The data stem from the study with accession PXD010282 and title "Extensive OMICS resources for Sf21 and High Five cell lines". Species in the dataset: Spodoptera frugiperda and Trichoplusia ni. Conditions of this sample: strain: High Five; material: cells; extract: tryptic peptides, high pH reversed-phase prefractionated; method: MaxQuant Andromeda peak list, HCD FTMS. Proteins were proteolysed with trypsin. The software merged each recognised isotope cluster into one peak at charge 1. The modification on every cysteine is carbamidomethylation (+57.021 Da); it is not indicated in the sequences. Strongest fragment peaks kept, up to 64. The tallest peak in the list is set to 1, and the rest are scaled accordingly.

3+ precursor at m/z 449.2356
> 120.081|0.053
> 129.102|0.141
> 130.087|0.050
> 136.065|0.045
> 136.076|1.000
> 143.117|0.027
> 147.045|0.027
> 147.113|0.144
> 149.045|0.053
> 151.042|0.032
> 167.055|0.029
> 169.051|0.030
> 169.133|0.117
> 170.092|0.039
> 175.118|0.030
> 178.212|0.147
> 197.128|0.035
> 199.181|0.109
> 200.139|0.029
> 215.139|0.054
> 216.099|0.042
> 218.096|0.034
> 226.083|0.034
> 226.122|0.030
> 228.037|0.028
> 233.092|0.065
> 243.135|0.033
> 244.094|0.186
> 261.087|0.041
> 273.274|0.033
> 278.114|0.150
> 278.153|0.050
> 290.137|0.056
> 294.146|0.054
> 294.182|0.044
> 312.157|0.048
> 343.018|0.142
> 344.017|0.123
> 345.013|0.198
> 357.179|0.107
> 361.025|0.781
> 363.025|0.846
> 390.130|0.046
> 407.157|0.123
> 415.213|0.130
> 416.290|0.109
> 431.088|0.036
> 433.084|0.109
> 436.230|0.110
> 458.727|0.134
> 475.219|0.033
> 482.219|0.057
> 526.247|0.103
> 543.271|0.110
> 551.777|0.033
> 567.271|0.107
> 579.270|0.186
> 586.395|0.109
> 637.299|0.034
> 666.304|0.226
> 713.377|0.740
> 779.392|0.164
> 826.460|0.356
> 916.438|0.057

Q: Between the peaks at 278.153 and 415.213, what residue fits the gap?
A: With a residue mass of 137.059, histidine (H) matches the gap of 137.060.

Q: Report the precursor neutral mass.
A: 1344.685 Da, which is the difference m/z − 1.00728 multiplied by 3.

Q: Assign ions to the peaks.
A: 147.113 = y1 +K | 278.153 = y2 +M | 415.213 = y3 +H | 543.271 = y4 +Q | 713.377 = y6 +GL | 826.460 = y7 +I | 278.114 = b2 +YN | 407.157 = b3 +E | 129.102 = y1-H2O | 130.087 = y1-NH3 | 526.247 = y4-NH3 | 261.087 = b2-NH3 | 390.130 = b3-NH3 | 357.179 = internal NEL | 436.230 = internal GLQH | 136.076 = imm(Y)

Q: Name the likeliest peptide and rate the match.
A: {"YNELIGLQHMK": "very high, 99%"}

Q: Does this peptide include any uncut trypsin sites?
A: Missed sites: 0.

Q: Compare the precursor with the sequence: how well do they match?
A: Theoretical m/z = 449.2359, thus error = -0.8 ppm.